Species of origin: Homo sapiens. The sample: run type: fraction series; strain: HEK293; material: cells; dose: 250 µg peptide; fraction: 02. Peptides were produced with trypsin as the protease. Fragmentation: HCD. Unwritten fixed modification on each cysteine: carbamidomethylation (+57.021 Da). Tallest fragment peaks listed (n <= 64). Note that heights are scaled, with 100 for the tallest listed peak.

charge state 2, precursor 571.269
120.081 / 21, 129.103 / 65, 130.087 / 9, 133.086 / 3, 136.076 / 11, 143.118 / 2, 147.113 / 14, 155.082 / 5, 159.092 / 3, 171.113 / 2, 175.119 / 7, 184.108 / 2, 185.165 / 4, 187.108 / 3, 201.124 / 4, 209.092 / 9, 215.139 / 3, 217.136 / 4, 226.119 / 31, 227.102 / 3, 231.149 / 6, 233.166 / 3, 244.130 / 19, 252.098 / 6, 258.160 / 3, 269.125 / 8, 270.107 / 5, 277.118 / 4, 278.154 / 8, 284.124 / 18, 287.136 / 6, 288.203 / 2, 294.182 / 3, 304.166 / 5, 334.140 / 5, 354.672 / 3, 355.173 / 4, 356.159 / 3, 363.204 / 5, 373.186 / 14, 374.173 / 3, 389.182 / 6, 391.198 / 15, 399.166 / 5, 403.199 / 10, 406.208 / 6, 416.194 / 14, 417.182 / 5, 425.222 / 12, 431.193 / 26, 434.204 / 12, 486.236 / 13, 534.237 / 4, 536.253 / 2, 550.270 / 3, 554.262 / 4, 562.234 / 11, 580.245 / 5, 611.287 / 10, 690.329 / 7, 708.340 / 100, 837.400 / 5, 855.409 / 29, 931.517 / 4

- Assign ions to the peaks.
  147.113 [y1 +K], 278.154 [y2 +M], 425.222 [y3 +F], 554.262 [y4 +E], 611.287 [y5 +G], 708.340 [y6 +P], 354.672 [y6^2+], 855.409 [y7 +F], 287.136 [b2 +(carb)-DK], 434.204 [b3 +F], 129.103 [y1-H2O], 130.087 [y1-NH3], 536.253 [y4-H2O], 690.329 [y6-H2O], 837.400 [y7-H2O], 269.125 [b2-H2O], 270.107 [b2-NH3], 416.194 [b3-H2O], 417.182 [b3-NH3], 406.208 [a3], 155.082 [int(PG)], 277.118 [int(EF)], 284.124 [int(PGE)], 334.140 [int(GEF)], 431.193 [int(FPGE)], 562.234 [int(PGEFM)], 120.081 [imm(F)]

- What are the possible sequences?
  #1 (carb)-DKFPGEFMK - 99%

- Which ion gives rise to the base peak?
  m/z 708.340 is identified as y6, representing the last 6 residues (PGEFMK), charge 1+.

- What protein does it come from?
  FACT complex subunit SPT16 (SUPT16H, Q9Y5B9), residues 140 to 148.

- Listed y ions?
  y1, y2, y3, y4, y5, y6 and y7.

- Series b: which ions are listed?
  b2 and b3.